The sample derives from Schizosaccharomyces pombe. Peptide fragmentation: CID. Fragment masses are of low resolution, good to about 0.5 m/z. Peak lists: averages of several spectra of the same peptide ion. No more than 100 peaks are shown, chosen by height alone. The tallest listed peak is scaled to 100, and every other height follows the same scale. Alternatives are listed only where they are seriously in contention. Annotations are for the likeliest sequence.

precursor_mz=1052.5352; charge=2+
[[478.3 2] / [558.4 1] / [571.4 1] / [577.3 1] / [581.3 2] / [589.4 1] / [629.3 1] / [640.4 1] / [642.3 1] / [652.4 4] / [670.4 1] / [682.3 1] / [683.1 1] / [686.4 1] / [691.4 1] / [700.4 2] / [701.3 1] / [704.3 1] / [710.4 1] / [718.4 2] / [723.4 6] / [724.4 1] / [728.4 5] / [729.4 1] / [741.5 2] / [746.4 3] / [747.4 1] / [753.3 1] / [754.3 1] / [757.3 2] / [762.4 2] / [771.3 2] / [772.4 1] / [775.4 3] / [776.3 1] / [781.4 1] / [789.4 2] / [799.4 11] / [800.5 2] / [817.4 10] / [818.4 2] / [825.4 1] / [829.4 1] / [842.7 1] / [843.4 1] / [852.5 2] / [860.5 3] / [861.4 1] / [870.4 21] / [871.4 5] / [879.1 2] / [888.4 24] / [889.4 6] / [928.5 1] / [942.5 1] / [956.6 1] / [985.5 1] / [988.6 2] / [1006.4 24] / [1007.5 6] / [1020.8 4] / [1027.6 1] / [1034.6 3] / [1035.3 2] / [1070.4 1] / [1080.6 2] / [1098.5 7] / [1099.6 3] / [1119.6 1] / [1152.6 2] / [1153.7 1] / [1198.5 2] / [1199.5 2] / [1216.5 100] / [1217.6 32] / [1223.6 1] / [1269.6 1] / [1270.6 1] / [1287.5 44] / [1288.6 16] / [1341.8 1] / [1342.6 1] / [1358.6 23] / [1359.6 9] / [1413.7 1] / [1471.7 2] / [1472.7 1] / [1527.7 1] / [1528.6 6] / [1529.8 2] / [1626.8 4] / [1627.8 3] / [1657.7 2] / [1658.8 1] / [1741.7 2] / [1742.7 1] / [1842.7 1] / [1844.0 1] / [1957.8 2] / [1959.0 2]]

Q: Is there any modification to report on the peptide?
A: Yes. Modification list: oxidation on M13.

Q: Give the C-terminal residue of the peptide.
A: It is lysine (K).

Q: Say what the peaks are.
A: y(11) = 1216.5, y(12) = 1287.5, y(11) isotope = 1217.6, b(9) = 888.4, y(9) = 1006.4, y(13) = 1358.6, b(9)-H2O = 870.4, y(12) isotope = 1288.6, b(8)-H2O = 799.4, b(8) = 817.4, y(13) isotope = 1359.6, b(11) = 1098.5, y(9) isotope = 1007.5, b(9) isotope = 889.4, y(15) = 1528.6, b(7)-H2O = 728.4, b(16) = 1626.8, b(7) = 746.4, b(11) isotope = 1099.6, b(16) isotope = 1627.8, a(9) = 860.5, y(11)-H2O = 1198.5, b(8) isotope = 818.4, a(8) = 789.4, b(8)-H2O isotope = 800.5, b(19) = 1957.8, y(4) = 478.3, b(11)-H2O = 1080.6, b(19) isotope = 1959.0, b(7)-H2O isotope = 729.4, b(7) isotope = 747.4

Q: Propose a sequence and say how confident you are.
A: FTVVEGIAAPLPM(ox)ANVDTDK (prob. 0.99)

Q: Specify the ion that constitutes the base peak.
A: The peak at m/z 1216.5 is y(11): the last 11 residues (PLPMANVDTDK), charge 1+.

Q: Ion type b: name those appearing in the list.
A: b7, b8, b9, b11, b16 and b19.

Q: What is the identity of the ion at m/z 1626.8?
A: At m/z 1626.8 the ion is b(16), which denotes the first 16 residues (FTVVEGIAAPLPMANV), charge 1+.